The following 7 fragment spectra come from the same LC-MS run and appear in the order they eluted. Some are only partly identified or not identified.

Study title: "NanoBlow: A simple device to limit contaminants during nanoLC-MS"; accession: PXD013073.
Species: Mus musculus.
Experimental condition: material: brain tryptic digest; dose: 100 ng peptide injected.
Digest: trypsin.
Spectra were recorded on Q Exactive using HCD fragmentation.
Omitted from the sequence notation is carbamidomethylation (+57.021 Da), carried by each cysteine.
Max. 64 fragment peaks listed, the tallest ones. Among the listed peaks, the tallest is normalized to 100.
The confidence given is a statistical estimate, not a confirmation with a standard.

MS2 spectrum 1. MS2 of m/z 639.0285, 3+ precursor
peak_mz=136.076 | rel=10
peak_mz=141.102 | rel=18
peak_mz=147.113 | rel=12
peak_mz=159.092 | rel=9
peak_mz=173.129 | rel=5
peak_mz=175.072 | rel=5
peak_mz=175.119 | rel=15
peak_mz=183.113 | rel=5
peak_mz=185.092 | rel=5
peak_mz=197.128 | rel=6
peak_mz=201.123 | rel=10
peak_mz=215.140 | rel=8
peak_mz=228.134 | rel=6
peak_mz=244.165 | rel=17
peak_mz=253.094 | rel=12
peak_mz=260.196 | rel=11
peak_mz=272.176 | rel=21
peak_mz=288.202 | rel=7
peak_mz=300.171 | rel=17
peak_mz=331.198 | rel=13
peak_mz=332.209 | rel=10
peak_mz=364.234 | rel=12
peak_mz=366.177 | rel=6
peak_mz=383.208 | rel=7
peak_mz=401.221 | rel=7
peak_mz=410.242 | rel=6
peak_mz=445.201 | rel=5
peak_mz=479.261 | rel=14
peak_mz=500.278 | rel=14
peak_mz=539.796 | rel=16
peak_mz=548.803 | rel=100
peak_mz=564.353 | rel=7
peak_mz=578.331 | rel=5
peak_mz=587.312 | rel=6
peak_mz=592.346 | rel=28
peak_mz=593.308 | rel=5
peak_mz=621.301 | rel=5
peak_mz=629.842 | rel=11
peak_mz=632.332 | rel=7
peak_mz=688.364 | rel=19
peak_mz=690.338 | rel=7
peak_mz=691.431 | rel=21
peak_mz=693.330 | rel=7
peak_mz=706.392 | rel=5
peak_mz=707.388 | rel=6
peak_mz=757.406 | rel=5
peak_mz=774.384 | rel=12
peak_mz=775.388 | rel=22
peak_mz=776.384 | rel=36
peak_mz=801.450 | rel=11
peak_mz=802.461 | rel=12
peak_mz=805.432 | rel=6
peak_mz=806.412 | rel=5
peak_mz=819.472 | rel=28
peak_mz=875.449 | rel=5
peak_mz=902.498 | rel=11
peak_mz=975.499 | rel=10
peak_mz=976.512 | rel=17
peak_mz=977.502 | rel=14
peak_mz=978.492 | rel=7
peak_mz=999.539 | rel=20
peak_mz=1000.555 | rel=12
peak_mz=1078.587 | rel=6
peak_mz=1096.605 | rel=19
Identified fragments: y1+ +K (147.113); y2+ +P (244.165); y3+ +S (331.198); y5+ +QQ (587.312); y6+ +T (688.364); y7+ +I (801.450); y8+ +T (902.498); y9+ +P (999.539); y9++ (500.278); y10+ +P (1096.605); y10++ (548.803); b3+ +LLH (364.234); b4+ +D (479.261); b5+ +L (592.346); b7+ +VQ (819.472); b7++ (410.242); y10-H2O+ (1078.587); y10-H2O++ (539.796); a5+ (564.353); internal-SP (185.092); internal-TI-H2O (197.128); internal-TI (215.140); internal-VQ (228.134); internal-HD (253.094); internal-LHD (366.177); internal-TQQS (445.201); y7+ 13C (802.461)
Top hit: LLHDLVQPPTITQQSPK (secure)
Formula: C86H143N23O26
Monoisotopic mass: 1914.0575 Da
Error: +3.2 ppm
Order not fixed by the main ion series: L1-H3, V6-Q7

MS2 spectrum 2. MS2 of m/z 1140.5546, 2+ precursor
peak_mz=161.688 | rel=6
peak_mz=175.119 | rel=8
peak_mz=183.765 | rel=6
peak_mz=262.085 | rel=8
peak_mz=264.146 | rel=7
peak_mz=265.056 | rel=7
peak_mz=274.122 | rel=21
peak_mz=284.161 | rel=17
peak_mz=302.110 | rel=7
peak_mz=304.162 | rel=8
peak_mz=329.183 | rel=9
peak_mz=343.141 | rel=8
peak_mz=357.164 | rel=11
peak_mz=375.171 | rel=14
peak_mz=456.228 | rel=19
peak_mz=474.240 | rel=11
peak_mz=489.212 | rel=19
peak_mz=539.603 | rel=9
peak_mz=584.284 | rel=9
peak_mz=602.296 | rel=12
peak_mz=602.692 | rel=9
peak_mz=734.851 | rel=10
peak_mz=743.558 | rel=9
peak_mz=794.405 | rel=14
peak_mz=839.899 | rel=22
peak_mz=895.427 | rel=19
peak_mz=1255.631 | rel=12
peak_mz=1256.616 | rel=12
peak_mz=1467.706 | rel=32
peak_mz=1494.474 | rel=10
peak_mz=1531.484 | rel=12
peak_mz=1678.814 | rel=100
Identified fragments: y1+ +R (175.119); y2+ +E (304.162); y6+ (794.405); y11+ (1255.631); y13+ +PD (1467.706); y15+ +PN (1678.814); y15++ (839.899); b2+ +IC (274.122); b3+ +T (375.171); b4+ +V (474.240); b5+ +Q (602.296); y16-NH3++ (895.427); b3-H2O+ (357.164); b4-H2O+ (456.228); b5-H2O+ (584.284); internal-CT (262.085); internal-TVQ (329.183); internal-CTVQ (489.212)
Top hit: ICTVQPNPDYGGAITFLEER (probable)
Formula: C100H154N26O33S
Monoisotopic mass: 2279.0892 Da
Error: +2.4 ppm
Order not fixed by the main ion series: I1-C2, P6-N7, P8-D9, Y10-I14, T15-E18

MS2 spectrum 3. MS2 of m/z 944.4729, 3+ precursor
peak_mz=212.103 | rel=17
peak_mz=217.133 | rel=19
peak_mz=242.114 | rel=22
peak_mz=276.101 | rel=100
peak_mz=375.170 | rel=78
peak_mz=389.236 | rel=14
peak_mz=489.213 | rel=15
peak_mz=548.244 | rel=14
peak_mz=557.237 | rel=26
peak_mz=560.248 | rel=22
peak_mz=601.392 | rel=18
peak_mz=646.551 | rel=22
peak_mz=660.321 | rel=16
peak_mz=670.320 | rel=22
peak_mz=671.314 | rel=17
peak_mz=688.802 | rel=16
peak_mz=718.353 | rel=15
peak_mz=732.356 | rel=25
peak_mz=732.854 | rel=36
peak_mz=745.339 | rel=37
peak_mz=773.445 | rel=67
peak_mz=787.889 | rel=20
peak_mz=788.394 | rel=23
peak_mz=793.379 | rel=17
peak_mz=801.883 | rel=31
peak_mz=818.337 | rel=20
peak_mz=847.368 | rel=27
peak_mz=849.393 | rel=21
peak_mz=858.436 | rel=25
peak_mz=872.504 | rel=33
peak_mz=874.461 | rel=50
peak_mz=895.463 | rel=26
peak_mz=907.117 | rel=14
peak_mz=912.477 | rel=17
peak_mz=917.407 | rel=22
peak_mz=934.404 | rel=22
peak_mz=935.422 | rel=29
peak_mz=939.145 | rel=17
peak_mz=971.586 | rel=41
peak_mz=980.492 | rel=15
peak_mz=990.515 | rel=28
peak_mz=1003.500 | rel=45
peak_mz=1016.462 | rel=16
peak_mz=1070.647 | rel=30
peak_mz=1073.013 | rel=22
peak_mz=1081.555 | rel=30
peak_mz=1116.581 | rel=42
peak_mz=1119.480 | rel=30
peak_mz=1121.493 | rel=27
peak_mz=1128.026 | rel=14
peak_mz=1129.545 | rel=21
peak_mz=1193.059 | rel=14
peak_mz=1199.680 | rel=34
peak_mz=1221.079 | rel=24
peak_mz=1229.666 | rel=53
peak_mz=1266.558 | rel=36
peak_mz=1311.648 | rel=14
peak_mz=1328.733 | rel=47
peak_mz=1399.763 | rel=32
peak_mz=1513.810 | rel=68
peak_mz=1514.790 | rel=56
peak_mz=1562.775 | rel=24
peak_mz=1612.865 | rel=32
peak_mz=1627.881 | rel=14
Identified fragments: y8+ (874.461); y9+ +E (1003.500); y10+ +L (1116.581); y11+ +L (1229.666); y13+ +GI (1399.763); y14+ +N (1513.810); y21++ (1081.555); b6+ (670.320); b15++ (745.339); b16++ +I (801.883); b17++ +L (858.436); b16-NH3++ (793.379)
Top hit: LPGTWDPATHQGGNGILLEGELVDVSR (probable)
Formula: C124H195N35O41
Monoisotopic mass: 2830.4250 Da
Error: -9.9 ppm
Order not fixed by the main ion series: L1-D6, P7-G13, G20-R27
Probably mixed in: M[+15.9949]QVNAEEVVVGDLVEIK (2+, m/z 944.50): b2+ (276.101); b3+ (375.170); y3+ (389.236); b4+ (489.213); b5+ (560.248); y5+ (601.392); y8+ (872.504); b9+ (1016.462); y11+ (1199.680); y15+ (1612.865)

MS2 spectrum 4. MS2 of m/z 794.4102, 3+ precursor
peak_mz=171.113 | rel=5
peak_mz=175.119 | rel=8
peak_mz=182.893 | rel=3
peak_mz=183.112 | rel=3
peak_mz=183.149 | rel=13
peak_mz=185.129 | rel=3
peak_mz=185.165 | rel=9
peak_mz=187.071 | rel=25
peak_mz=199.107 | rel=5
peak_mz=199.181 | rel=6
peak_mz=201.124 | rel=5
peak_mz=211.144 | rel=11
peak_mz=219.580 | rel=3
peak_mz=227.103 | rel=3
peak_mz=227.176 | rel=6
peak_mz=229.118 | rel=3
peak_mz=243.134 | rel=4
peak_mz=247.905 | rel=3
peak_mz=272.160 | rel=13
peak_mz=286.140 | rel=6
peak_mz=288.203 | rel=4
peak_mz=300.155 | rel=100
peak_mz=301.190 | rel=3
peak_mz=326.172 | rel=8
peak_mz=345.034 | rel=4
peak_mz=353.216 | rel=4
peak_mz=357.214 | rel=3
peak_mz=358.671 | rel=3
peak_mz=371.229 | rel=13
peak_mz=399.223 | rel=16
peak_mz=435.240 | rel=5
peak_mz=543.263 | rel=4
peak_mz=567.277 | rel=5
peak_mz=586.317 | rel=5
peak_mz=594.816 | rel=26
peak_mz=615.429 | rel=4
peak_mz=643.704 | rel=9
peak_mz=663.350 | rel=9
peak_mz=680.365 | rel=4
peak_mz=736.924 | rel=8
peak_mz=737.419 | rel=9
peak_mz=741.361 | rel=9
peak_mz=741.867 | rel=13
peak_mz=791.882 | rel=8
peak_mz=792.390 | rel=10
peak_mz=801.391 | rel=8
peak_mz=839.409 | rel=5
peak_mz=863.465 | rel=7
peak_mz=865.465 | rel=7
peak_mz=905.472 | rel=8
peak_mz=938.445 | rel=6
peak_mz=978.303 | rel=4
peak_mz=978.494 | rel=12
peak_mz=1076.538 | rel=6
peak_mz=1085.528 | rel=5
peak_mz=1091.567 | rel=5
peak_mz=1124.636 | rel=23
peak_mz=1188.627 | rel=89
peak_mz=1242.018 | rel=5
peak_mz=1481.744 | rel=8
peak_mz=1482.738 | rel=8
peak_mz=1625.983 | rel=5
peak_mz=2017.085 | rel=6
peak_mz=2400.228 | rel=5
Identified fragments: y1+ +R (175.119); y5+ (567.277); y7+ +SF (801.391); y8+ +H (938.445); y9+ +F (1085.528); y9++ (543.263); y13+ (1481.744); y13++ (741.361); y14++ +T (791.882); b2+ +TP (199.107); b3+ +T (300.155); y15-H2O++ (839.409); a2+ (171.113); a3+ (272.160); y13++ 13C (741.867); y14++ 13C (792.390); y13+ 13C (1482.738)
Top hit: TPTCLLLTPEGIFHSFGYTAR (probable)
Formula: C109H165N27O31S
Monoisotopic mass: 2380.1886 Da
Error: +8.5 ppm
Order not fixed by the main ion series: T1-P2, C4-L7, P9-I12, S15-F16, G17-A20

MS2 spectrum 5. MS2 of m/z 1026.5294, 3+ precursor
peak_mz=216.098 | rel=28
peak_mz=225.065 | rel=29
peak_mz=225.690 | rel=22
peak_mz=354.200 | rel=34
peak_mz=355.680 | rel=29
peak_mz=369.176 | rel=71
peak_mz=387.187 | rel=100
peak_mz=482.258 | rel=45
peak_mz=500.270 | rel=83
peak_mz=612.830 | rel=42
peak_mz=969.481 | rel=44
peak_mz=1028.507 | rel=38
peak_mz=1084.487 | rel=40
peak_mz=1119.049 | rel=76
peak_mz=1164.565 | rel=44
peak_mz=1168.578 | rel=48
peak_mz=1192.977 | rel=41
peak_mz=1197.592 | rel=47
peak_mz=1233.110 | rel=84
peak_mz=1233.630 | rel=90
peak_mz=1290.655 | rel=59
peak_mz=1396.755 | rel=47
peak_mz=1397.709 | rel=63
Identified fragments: y11+ (1084.487); y12+ +L (1197.592); y14+ +SL (1397.709); y20++ (969.481); y23++ +DAI (1119.049); y24++ +V (1168.578); y25++ +E (1233.110); b4+ (387.187); b5+ +L (500.270); b4-H2O+ (369.176); b5-H2O+ (482.258)
Top hit: GDITLLEVDAIVNAANASLLGGGGVDGCIHR (probable)
Formula: C130H217N39O45S
Monoisotopic mass: 3076.5611 Da
Error: +1.7 ppm
Order not fixed by the main ion series: G1-T4, D9-I11, V12-A17, S18-L19, G21-R31

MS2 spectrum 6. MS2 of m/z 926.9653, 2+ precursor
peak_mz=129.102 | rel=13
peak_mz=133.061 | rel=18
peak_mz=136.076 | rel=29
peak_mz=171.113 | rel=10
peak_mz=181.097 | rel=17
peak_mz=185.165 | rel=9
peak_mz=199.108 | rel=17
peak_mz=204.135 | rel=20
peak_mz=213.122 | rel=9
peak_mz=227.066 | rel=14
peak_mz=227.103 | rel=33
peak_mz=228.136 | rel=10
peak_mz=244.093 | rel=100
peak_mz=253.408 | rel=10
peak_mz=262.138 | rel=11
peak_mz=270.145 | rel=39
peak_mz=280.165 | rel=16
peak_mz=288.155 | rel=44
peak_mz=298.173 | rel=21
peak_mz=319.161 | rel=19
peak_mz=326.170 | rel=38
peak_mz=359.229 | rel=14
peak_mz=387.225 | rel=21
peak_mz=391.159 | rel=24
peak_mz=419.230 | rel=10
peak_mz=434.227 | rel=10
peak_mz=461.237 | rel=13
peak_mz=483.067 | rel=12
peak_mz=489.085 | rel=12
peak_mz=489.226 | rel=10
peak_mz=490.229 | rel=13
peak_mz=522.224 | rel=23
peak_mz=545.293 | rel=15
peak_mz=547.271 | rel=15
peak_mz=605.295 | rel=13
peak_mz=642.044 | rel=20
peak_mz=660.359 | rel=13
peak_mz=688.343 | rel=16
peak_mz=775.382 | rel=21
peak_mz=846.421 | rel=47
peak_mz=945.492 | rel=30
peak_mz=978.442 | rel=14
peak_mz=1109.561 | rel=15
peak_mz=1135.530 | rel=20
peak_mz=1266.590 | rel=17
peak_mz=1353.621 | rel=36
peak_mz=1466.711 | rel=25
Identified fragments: y2+ +DK (262.138); y4+ +ME (522.224); y9+ (1135.530); y10+ +M (1266.590); y11+ +S (1353.621); y12+ +L (1466.711); b3+ +SSL (288.155); b4+ +V (387.225); y1-H2O+ (129.102); b3-H2O+ (270.145); a4+ (359.229)
Top hit: SSLVLSMLQQMLMEDK (probable)
Formula: C78H137N19O26S3
Monoisotopic mass: 1851.9144 Da
Error: +0.9 ppm
Order not fixed by the main ion series: S1-L3, L8-L12, M13-E14, D15-K16
Probably mixed in: DEFPEVYVPTVFENYVADIEVDGK (3+, m/z 925.44): y2+ (204.135); y3+ (319.161); y5+ (547.271); y6+ (660.359); y7+ (775.382); y8+ (846.421); y9+ (945.492)

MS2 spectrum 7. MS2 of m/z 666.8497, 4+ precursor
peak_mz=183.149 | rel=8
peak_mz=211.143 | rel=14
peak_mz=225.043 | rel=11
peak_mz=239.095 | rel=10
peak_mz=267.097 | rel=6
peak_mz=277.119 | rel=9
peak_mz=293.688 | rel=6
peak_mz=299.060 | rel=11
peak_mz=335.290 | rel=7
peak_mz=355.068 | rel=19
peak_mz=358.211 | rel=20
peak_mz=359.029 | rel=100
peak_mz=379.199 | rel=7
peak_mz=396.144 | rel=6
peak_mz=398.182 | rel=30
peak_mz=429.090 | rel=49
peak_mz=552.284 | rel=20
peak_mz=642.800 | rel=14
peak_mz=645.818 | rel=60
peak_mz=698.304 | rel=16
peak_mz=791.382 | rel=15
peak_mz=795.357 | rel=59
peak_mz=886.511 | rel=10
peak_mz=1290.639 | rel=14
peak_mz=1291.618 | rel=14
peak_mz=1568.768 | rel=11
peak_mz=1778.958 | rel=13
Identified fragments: y5+ (698.304); y6+ +P (795.357); y6++ (398.182); y11+ (1290.639); y11++ (645.818); b2+ +FE (277.119); b6+ (791.382); internal-PLF (358.211)
Top hit: FELCQLLPLFLPPTTVPPECHR (uncertain)